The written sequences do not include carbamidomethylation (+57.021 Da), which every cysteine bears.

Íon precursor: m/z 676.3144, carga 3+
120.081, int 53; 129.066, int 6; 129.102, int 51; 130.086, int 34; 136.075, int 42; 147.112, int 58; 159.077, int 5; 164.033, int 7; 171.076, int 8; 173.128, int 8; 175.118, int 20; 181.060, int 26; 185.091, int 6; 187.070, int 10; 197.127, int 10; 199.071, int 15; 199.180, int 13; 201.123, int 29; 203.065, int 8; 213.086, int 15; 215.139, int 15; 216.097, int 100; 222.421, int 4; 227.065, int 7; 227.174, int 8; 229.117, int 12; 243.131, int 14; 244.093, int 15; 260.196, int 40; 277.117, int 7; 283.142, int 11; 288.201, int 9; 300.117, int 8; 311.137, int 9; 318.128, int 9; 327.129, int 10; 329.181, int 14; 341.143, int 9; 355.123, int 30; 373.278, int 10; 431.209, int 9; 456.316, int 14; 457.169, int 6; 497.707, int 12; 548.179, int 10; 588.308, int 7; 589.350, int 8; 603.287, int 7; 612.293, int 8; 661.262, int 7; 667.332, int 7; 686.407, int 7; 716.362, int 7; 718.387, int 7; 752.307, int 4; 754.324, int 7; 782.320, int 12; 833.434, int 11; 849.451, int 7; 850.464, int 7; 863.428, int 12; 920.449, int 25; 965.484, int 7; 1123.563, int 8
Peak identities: y1 (147.112); y2 (260.196); y3 (373.278); y5 (589.350); y6 (718.387); y7 (833.434); y8 (920.449); b2 (216.097); b3 (329.181); b7 (782.320); y1-H2O (129.102); y1-NH3 (130.086); b2-NH3 (199.071); a7 (754.324); int NPD (327.129)
Plausible peptides: {"SQILSDNPDISDETDIIK + an aluminium ion in place of three protons (+23.958 Da) (site open)": 0.90}
Protein's organism: Mus musculus

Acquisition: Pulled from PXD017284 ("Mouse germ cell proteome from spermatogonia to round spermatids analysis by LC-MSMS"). The analysed material came from Mus musculus. Sample conditions: material: male germ cells; fraction: fraction 1. The peptides result from digestion with trypsin. MS2 spectra: HCD, acquired on Q Exactive HF.